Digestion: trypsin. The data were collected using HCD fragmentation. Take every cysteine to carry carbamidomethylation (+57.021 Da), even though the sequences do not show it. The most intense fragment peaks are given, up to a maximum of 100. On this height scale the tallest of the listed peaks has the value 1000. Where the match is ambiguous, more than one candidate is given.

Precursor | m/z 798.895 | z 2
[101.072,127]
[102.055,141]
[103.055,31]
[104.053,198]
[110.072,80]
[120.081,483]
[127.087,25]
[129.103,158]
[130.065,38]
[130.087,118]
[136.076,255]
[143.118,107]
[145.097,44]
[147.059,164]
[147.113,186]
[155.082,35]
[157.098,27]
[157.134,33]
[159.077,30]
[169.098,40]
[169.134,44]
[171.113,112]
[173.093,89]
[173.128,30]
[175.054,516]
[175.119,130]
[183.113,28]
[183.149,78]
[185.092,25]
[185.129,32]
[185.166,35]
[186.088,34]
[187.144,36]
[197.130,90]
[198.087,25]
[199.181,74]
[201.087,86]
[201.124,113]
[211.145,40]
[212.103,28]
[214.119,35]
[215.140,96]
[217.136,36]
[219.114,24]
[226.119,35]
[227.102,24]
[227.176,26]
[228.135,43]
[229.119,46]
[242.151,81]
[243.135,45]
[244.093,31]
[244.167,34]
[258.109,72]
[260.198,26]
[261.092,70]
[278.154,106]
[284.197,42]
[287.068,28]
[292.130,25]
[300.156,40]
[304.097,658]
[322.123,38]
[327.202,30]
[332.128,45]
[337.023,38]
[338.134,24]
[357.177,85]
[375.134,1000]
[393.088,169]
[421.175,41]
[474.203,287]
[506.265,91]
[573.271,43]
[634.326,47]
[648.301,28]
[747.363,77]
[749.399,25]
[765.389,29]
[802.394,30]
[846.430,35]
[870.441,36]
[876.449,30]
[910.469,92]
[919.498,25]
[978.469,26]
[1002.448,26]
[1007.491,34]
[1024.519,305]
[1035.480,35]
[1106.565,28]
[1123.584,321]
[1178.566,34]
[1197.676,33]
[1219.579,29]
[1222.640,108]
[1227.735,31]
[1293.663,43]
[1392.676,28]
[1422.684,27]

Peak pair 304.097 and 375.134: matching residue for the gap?
The two peaks differ by 71.037; this matches alanine (A), residue mass 71.037.

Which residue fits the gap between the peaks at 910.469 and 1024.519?
The gap amounts to 114.050; the matching residue is asparagine (N) at residue mass 114.043.

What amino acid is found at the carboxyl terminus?
Lysine (K).

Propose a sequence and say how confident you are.
(+43.01)-MEAVVNLYQEVMK
Match confidence: very high, 99%

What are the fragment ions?
147.113 y1, 278.154 y2, 506.265 y4, 634.326 y5, 910.469 y7, 1024.519 y8, 1123.584 y9, 175.054 b1, 304.097 b2, 375.134 b3, 474.203 b4, 573.271 b5, 129.103 y1-H2O, 130.087 y1-NH3, 1007.491 y8-NH3, 1106.565 y9-NH3, 147.059 a1, 143.118 AV-CO internal, 171.113 AV internal, 173.093 EA-CO internal, 201.087 EA internal, 201.124 EV-CO internal, 214.119 VN internal, 228.135 NL internal, 229.119 EV internal, 258.109 QE internal, 292.130 YQ internal, 300.156 EAV internal, 327.202 VNL internal, 357.177 QEV internal, 421.175 YQE internal, 101.072 imm(Q), 102.055 imm(E), 104.053 imm(M), 136.076 imm(Y)

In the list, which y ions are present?
y1, y2, y4, y5, y7, y8 and y9.

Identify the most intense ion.
The signal at m/z 375.134 is annotated b3: the first 3 residues (MEA), charge 1+.

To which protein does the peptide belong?
Very long chain fatty acid elongase 1 (ELOVL1, Q9BW60), residues 1 to 13.

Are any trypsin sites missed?
None were missed.